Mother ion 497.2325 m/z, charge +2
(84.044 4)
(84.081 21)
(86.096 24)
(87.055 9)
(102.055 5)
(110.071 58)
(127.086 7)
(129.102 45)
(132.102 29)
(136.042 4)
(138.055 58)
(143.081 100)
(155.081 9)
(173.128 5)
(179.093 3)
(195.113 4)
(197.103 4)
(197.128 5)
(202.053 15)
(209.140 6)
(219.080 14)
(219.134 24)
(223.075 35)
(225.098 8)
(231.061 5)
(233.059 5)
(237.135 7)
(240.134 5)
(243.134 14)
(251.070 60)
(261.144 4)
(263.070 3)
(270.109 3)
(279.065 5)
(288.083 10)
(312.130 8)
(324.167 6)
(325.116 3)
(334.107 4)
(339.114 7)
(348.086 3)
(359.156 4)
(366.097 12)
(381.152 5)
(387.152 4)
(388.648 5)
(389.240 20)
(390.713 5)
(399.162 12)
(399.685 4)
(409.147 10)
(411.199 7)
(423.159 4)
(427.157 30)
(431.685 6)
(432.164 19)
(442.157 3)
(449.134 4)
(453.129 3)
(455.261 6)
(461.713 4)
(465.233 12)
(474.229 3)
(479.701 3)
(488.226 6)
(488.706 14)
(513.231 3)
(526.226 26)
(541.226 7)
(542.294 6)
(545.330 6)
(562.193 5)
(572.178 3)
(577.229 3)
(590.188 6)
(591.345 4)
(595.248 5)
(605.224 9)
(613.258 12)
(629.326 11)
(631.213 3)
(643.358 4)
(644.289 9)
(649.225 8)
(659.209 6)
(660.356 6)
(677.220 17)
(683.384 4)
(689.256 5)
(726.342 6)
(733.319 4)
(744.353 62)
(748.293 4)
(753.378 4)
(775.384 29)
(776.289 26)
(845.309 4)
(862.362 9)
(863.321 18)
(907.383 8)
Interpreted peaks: y1 at 132.102; y2 at 261.144; y3 at 389.240; y5 at 545.330; y6 at 660.356; y7 at 775.384; y8++ at 461.713; b2 at 219.080; b3 at 334.107; b4 at 449.134; b6 at 605.224; b7 at 733.319; b8 at 862.362; b8++ at 431.685; y2-H2O at 243.134; b2-CH4SO at 155.081; b3-CH4SO at 270.109; b5-CH4SO at 442.157; b6-CH4SO at 541.226; a6 at 577.229; p-CH4SO++ at 465.233; p-H2O++ at 488.226; imm E-H2O at 84.044; imm K-NH3 at 84.081; imm L/I at 86.096; imm E at 102.055
Candidates:
* AM(+15.99)DDGVKEL (99%)
PTMs: oxidation on M2 | Precursor error: +2.0 ppm | Matched intensity: 22% | Bond coverage: 7 of 8 | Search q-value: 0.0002 | Protein match: Sorting nexin-9 (SNX9, Q9Y5X1) | Protein positions: 408-416 | Order not fixed by the main ion series: G5-V6

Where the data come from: The sample is from Homo sapiens. Conditions of this sample: run type: fraction series; strain: SK-N-MC expressing HLA-A*02:01; material: cells; health: Ewing sarcoma; treatment: interferon gamma; dose: 100 IU/mL; time: 24 h; extract: HLA class I peptides (bb7.2 immunoprecipitation); fraction: 4. Sample preparation did not include digestion with a protease. Fragmentation by HCD; spectra measured on Orbitrap Fusion.